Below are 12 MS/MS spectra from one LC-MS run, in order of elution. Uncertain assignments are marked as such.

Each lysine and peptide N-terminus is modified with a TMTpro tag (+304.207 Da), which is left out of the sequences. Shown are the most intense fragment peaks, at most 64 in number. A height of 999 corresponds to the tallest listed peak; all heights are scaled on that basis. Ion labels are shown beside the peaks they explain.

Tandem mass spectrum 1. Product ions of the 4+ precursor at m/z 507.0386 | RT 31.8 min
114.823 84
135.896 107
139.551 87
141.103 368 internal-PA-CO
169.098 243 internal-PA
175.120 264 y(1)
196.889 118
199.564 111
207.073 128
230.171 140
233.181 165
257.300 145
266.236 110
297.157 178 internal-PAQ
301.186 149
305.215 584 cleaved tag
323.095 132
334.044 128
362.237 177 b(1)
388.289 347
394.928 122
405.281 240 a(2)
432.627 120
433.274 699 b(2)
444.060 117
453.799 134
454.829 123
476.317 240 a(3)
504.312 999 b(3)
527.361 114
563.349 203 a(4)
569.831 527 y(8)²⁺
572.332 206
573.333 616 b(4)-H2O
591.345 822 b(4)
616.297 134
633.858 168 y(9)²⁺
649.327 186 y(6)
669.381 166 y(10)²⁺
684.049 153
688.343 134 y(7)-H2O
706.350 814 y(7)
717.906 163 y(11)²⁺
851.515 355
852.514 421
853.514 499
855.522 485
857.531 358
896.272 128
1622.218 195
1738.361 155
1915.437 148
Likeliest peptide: GAASPAQKGTSNATR (0.99)
Bond coverage: 10 of 14; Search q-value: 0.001; Source protein: Microtubule-associated protein tau (Mapt, P10637); Order not fixed by the main ion series: T10-T14

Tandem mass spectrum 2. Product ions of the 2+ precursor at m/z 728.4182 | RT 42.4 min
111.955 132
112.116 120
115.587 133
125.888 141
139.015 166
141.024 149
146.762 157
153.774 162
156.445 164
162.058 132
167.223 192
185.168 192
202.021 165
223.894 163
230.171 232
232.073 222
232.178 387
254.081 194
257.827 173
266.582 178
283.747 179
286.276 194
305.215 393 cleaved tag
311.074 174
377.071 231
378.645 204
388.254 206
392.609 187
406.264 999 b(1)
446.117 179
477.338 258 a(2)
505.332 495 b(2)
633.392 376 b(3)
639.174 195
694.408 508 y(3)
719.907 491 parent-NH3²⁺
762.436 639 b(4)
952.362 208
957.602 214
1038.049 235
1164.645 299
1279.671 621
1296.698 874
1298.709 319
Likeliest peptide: TVQEKEN (0.90)
Bond coverage: 4 of 6; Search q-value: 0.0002; Source protein: Large ribosomal subunit protein uL2 (Rpl8, P62918); Order not fixed by the main ion series: K5-N7

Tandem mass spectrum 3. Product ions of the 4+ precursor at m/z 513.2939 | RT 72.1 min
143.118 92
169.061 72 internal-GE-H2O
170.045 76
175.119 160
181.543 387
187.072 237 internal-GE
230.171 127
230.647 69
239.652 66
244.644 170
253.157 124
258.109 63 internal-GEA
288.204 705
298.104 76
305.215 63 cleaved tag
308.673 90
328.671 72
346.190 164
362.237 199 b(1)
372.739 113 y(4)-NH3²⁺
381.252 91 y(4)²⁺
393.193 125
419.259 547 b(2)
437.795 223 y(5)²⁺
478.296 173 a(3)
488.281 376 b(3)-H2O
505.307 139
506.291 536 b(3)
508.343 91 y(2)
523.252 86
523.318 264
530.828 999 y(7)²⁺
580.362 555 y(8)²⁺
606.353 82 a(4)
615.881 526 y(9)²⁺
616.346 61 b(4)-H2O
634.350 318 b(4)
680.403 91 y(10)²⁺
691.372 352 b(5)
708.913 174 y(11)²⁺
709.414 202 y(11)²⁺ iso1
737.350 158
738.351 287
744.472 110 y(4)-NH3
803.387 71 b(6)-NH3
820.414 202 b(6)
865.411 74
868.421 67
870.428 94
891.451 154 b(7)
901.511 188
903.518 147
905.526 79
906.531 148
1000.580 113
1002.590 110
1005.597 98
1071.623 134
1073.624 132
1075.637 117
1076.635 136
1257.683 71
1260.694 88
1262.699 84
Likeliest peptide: GGSQGEAVGELPRGK (0.99)
Bond coverage: 11 of 14; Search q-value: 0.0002; Source protein: 2',3'-cyclic-nucleotide 3'-phosphodiesterase (Cnp, P16330); Order not fixed by the main ion series: G9-E10, P12-R13, G14-K15

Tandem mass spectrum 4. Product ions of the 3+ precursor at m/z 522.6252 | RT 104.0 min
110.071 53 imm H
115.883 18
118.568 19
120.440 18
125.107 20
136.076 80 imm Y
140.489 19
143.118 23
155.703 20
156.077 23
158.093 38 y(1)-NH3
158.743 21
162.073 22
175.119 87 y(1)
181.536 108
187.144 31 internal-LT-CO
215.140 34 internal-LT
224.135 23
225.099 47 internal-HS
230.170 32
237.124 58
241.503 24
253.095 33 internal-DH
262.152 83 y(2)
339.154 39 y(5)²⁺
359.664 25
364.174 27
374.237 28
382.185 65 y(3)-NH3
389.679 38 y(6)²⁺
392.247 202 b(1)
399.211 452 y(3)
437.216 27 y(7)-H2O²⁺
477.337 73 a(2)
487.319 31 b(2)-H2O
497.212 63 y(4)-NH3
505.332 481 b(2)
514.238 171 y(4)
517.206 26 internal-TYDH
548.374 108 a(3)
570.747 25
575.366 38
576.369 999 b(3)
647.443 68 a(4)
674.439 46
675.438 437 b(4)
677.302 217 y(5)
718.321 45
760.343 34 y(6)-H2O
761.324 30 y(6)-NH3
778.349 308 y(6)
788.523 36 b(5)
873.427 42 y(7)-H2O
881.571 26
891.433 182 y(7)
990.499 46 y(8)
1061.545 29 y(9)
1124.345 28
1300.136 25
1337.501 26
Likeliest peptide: SLAVLTYDHSR (0.99)
Bond coverage: 10 of 10; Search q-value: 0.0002; Source protein: Receptor-type tyrosine-protein phosphatase N2 (Ptprn2, P80560); Order not fixed by the main ion series: none

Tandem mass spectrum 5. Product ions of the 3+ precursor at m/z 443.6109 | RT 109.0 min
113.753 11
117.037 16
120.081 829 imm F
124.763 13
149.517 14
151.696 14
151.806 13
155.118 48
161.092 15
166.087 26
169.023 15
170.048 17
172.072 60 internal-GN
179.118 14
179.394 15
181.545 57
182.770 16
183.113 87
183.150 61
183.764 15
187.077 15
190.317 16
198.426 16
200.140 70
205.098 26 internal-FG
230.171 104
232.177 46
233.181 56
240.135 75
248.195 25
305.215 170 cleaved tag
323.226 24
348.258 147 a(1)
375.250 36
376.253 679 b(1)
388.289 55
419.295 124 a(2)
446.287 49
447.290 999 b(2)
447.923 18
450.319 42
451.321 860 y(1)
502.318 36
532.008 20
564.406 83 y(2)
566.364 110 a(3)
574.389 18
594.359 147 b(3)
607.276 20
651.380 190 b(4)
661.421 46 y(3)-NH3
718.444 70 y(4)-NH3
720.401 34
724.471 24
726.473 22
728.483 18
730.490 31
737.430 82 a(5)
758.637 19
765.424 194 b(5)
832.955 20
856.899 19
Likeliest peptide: AAFGNIK (0.98)
Bond coverage: 6 of 6; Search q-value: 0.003; Source protein: Protein EFR3 homolog B (Efr3b, Q6ZQ18); Order not fixed by the main ion series: none

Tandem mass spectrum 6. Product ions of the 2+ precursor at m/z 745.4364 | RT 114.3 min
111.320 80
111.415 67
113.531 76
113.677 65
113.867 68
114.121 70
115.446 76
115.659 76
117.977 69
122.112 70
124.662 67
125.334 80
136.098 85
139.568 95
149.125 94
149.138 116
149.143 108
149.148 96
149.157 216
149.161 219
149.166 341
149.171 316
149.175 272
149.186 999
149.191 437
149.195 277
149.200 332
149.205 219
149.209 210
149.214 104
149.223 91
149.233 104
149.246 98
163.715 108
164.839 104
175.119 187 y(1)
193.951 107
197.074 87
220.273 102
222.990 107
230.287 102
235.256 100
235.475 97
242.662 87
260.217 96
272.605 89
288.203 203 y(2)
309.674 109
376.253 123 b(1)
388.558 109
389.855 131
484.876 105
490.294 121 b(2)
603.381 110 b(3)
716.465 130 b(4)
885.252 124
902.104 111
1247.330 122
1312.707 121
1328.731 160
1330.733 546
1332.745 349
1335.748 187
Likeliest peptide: ANILVSGNEIR (0.90)
Bond coverage: 6 of 10; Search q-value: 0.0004; Source protein: Protein O-linked-mannose beta-1,4-N-acetylglucosaminyltransferase 2 (Pomgnt2, Q8BW41); Order not fixed by the main ion series: V5-E9

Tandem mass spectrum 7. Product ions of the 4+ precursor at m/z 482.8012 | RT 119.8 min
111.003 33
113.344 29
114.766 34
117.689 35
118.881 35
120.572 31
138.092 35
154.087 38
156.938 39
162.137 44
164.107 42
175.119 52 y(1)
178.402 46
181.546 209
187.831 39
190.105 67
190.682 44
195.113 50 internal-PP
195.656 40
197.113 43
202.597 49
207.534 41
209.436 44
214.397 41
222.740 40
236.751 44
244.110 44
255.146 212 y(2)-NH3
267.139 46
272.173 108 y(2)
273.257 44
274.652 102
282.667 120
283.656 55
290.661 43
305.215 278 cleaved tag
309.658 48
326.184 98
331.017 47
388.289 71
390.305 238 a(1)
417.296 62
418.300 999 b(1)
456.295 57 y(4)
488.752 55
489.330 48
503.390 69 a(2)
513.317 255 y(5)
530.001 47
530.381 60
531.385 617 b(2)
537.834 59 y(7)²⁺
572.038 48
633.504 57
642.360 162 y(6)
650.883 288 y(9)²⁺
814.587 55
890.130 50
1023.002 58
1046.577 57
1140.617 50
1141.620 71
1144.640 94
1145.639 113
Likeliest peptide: ILPPEKEGALPR (0.99)
Bond coverage: 9 of 11; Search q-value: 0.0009; Order not fixed by the main ion series: P4-E5, A9-L10

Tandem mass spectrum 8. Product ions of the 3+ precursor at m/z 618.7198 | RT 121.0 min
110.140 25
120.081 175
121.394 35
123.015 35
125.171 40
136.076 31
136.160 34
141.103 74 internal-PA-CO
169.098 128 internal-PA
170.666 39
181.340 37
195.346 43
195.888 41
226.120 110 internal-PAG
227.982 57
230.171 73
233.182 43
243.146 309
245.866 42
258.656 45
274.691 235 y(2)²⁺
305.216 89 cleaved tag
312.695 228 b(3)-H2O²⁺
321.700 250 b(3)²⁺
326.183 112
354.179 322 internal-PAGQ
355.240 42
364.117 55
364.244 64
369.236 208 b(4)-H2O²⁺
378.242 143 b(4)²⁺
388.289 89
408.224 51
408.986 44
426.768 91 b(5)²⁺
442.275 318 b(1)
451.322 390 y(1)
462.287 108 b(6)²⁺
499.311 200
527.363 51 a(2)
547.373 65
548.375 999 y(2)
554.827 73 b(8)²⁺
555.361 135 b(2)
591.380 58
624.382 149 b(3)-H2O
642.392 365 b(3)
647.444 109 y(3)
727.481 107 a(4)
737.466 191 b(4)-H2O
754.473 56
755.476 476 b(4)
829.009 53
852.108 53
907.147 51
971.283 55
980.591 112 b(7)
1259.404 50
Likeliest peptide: HLSLPAGQVVPK (0.99)
Bond coverage: 11 of 11; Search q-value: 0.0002; Source protein: Hyccin 2 (Hycc2, Q8C729); Order not fixed by the main ion series: none

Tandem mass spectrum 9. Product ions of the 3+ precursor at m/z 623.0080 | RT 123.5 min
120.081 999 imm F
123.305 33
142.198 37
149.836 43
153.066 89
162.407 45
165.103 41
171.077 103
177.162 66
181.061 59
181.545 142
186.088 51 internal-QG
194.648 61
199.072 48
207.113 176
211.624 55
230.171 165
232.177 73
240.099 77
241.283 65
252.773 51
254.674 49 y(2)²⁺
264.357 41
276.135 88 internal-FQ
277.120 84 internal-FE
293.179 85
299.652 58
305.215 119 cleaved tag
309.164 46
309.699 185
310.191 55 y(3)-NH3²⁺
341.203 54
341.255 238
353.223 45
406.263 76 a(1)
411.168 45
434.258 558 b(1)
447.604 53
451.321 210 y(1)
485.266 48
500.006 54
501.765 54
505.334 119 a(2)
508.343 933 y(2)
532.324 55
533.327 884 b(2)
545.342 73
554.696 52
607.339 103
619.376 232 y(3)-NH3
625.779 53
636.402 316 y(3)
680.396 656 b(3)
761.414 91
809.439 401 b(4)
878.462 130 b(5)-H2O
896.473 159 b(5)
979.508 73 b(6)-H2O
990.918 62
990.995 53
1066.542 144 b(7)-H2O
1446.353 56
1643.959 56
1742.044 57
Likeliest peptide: EVFESTSFQGK (0.99)
Bond coverage: 8 of 10; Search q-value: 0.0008; Source protein: F-box only protein 41 (Fbxo41, Q6NS60); Order not fixed by the main ion series: T6-F8

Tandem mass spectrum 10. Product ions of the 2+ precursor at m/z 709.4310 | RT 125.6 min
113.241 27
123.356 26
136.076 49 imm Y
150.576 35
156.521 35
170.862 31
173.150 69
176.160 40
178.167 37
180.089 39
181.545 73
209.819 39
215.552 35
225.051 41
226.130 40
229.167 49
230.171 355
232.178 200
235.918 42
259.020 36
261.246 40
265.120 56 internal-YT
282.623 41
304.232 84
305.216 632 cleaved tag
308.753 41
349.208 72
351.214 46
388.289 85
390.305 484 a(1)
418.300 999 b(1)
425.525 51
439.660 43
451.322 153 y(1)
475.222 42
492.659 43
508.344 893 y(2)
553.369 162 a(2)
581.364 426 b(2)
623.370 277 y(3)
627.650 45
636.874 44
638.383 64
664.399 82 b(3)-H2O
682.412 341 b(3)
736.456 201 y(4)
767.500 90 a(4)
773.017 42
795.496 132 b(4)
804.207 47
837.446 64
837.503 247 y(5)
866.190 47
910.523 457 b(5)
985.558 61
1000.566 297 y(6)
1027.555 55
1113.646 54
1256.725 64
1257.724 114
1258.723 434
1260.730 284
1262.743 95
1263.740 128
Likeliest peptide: LYTLDGK (0.99)
Bond coverage: 6 of 6; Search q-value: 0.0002; Order not fixed by the main ion series: none

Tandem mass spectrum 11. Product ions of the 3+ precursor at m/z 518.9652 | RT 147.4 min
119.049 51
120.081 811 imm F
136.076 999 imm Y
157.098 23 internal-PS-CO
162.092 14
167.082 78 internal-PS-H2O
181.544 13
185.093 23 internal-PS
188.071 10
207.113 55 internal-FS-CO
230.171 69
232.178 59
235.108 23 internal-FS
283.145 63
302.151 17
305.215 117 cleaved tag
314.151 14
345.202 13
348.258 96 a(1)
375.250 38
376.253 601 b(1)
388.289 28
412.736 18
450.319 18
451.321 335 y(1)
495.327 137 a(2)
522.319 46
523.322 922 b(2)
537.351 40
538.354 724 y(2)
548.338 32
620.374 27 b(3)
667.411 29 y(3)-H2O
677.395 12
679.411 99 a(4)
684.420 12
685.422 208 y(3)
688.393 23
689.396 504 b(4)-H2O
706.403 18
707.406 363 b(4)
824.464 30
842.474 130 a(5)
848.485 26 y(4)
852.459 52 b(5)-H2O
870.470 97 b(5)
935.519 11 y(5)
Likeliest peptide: AFPSYFSK (0.99)
Bond coverage: 7 of 7; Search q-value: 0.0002; Source protein: Cytochrome b-c1 complex subunit 8 (Uqcrq, Q9CQ69); Order not fixed by the main ion series: none

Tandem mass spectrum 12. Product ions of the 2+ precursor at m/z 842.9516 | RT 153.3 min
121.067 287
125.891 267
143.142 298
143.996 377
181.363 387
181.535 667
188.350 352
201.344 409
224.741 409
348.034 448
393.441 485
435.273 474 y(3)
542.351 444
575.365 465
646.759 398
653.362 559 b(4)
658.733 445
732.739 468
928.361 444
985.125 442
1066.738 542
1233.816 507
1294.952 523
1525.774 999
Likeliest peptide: GSFGLPGQSDFLR (0.60)

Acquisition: This sample is of Mus musculus origin. The study asks whether chronic fluoxetine treatment in young adulthood changes the synaptic proteome of the cerebral cortex in the Ts65Dn Down syndrome mouse model compared with euploid littermates. Male trisomic and euploid mice received fluoxetine or water from 28 to 88 days of age (4 per group), and synaptic fractions were compared by multiplexed quantitative proteomics. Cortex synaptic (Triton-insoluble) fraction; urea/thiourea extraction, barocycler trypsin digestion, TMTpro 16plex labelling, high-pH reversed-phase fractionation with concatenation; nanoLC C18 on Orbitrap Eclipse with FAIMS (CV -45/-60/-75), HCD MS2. The sample: strain: Ts65Dn x B6C3F1 offspring; material: cerebral cortex synaptic fraction; extract: Triton-insoluble synaptic fraction. enzyme=trypsin.